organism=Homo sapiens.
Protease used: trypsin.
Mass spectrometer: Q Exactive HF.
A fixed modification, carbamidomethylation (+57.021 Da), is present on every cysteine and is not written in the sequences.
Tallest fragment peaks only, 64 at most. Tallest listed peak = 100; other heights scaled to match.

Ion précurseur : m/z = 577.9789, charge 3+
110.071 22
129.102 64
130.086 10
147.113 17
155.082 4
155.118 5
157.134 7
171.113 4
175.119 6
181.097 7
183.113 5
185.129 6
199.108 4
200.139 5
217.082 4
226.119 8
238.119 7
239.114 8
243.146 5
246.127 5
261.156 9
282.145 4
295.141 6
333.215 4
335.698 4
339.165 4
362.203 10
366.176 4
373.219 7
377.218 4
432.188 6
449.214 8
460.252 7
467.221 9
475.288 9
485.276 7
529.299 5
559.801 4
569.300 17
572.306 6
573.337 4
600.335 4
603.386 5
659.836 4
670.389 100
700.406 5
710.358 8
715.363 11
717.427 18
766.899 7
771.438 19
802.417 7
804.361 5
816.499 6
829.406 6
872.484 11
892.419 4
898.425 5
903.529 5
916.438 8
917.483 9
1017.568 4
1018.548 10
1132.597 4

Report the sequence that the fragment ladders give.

Converting the precursor at m/z 577.9789 (3+) to neutral mass gives 1730.915 Da.

Take water plus a proton (19.018) as the start and read the y series from the C-terminus:
y1 147.113: +128.095 = K
y2 261.156: +114.043 = N
y3 362.203: +101.047 = T
y4 475.288: +113.085 = L/I
y5 603.386: +128.098 = K
y6 717.427: +114.041 = N
y7 816.499: +99.072 = V
y8 903.529: +87.030 = S
y9 1017.568: +114.039 = N
y10 1132.597: +115.029 = D
From the last y ion up to MH+: 599.33 = a stretch that the mass alone does not identify

b-ion ladder, read starting at the N-terminus, from a single proton (1.007):
b2 200.139: +199.132 = perhaps A + K (order unknown)
b? 529.299: +329.160 = a stretch that the mass alone does not identify
b? 600.335: +71.036 = A
b? 715.363: +115.028 = D
b? 829.406: +114.043 = N
b? 916.438: +87.032 = S

What the steps support is [gap 199.132][gap 329.160]ADNSVNKLTNK; they leave the rest open. L stands for leucine or isoleucine, which have the same mass.

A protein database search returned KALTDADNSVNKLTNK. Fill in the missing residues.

KA accounts for the 199.132 gap (calc. 199.132).
LTD accounts for the 329.160 gap (calc. 329.159).
The peptide's calculated mass is 1730.916 Da.

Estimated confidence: almost certain, 99%
Ion assignments: 129.10: y1-H2O+ | 130.09: y1-NH3+ | 147.11: y1+ | 183.11: b2-NH3+ | 200.14: b2+ | 243.15: y2-H2O+ | 261.16: y2+ | 362.20: y3+ | 475.29: y4+ | 529.30: b5+ | 572.31: p-NH3+++ | 600.34: b6+ | 603.39: y5+ | 659.84: y12++ | 700.41: y6-NH3+ | 710.36: y13++ | 715.36: b7+ | 717.43: y6+ | 766.90: y14++ | 802.42: y15++ | 816.50: y7+ | 829.41: b8+ | 898.43: b9-H2O+ | 903.53: y8+ | 916.44: b9+ | 1017.57: y9+ | 1132.60: y10+